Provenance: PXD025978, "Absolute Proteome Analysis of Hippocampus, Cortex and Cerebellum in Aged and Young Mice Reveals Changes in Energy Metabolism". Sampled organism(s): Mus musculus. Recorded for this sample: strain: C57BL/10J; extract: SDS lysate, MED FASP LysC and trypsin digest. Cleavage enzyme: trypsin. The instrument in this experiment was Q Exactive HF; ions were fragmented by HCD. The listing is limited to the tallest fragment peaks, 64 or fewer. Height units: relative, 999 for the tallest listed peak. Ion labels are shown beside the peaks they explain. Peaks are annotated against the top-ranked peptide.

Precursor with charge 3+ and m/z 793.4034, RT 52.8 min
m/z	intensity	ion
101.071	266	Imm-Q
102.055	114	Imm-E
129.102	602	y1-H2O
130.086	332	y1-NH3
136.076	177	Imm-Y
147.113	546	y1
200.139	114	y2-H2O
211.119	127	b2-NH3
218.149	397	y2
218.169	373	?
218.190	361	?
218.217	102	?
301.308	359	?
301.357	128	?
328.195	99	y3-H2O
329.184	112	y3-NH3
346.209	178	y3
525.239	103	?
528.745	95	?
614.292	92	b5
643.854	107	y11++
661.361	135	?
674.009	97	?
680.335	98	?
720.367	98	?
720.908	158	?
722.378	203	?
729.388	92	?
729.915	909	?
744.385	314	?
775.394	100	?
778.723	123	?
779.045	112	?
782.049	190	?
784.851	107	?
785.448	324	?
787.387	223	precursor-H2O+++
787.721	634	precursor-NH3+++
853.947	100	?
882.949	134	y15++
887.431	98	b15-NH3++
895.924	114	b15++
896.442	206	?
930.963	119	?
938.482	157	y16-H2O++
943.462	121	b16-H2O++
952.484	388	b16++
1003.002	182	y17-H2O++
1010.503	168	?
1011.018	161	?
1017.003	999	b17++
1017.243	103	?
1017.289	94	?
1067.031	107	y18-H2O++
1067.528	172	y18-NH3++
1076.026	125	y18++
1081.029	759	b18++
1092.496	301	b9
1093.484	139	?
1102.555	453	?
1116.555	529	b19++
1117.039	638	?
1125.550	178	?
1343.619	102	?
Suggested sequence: ARQEEVYSELQARETLEQAK - strong
Modified residues: none; Molecular formula: C100H164N30O37; Monoisotopic mass: 2377.1874 Da; Precursor mass error: +0.4 ppm; Backbone bonds with an ion: 8 of 19; Order taken from the database: A1-R2, Q3-E5, V6-E9, L10-T15